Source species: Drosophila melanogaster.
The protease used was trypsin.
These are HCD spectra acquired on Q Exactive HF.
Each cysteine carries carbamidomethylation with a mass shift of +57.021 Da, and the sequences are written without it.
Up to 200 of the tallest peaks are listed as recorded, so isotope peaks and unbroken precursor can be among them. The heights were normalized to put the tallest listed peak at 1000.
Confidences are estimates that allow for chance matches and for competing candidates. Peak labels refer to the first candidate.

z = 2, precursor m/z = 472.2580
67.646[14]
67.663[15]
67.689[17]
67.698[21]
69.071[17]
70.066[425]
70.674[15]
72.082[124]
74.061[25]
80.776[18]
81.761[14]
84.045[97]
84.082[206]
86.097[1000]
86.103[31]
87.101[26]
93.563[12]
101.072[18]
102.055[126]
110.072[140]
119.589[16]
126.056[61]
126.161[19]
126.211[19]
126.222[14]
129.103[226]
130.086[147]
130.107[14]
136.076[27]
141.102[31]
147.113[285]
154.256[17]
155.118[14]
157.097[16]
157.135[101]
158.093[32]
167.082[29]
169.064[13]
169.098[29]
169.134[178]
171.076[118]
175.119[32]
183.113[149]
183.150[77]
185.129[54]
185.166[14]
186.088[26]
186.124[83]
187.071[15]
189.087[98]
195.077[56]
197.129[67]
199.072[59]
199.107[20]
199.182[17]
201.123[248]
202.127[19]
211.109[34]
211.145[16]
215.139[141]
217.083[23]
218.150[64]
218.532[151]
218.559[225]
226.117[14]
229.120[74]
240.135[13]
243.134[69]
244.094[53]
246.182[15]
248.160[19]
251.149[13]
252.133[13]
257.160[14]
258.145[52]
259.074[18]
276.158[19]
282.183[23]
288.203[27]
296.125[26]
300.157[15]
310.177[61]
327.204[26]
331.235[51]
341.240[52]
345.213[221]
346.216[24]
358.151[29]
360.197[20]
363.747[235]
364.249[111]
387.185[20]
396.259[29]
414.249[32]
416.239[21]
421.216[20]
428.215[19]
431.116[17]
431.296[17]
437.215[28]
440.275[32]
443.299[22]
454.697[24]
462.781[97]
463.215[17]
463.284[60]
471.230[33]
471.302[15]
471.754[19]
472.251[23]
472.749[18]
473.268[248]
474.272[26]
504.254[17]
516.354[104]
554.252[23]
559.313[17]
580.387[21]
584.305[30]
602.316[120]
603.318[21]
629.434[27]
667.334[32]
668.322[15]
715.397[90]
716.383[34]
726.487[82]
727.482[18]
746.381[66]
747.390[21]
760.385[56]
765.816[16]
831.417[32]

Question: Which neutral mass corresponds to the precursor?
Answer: Take the m/z, subtract 1.00728, multiply what remains by 2, and you get 942.501 Da.

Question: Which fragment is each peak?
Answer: 70.066 -> Imm-P; 72.082 -> Imm-V; 74.061 -> Imm-T; 84.045 -> Imm-E-18; 84.082 -> Imm-K-17; 86.097 -> Imm-L/I; 87.101 -> Imm-L/I M+1; 102.055 -> a1; 129.103 -> y1-18; 130.086 -> y1-17; 130.107 -> y1-18 M+1; 147.113 -> y1; 201.123 -> a2; 202.127 -> a2 M+1; 211.109 -> b2-18; 226.117 -> int GAP; 229.120 -> b2; 248.160 -> y2; 300.157 -> int IEG; 327.204 -> y3-18; 345.213 -> y3; 346.216 -> y3 M+1; 584.305 -> y6-18; 602.316 -> y6; 603.318 -> y6 M+1; 715.397 -> y7

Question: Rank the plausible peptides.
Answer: EVIEGAPTK
Match probability: 95%